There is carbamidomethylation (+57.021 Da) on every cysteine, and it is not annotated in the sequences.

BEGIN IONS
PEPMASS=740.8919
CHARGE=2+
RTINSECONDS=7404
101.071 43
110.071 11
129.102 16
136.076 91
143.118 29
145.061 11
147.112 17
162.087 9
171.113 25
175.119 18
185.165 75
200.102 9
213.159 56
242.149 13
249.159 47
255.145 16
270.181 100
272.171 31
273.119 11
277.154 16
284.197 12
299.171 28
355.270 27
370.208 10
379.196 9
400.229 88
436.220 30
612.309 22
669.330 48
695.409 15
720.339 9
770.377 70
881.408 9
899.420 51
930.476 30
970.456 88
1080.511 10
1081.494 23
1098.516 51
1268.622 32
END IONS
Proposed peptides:
* VLGLQAETGPDGAPR, probability 99%
Elemental formula: C63H105N19O22 | Theoretical neutral mass: 1479.7682 Da | Precursor error: +0.7 ppm | Intensity explained: 73% | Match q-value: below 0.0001 | Protein match: Dinuclear metal center protein, YbgI family (L490_4691, A0ABR4RNV6) | Protein positions: 118-132 | Species: Bordetella bronchiseptica
Marked peaks:
imm Q 101.071
internal LG-CO 143.118
internal LG 171.113
y(1) 175.119
a(2) 185.165
internal QA 200.102
b(2) 213.159
internal LQ 242.149
y(2)-NH3 255.145
b(3) 270.181
y(2) 272.171
internal LGL 284.197
internal GLQ 299.171
internal GLQA 370.208
y(4) 400.229
y(6) 612.309
y(7) 669.330
y(8) 770.377
y(9)-H2O 881.408
y(9) 899.420
y(10) 970.456
y(11)-H2O 1080.511
y(11)-NH3 1081.494
y(11) 1098.516
y(13) 1268.622

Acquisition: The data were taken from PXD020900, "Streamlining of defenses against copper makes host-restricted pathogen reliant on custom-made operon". The analysed material came from Bordetella bronchiseptica. Proteolysis: trypsin. MS/MS acquired on Q Exactive.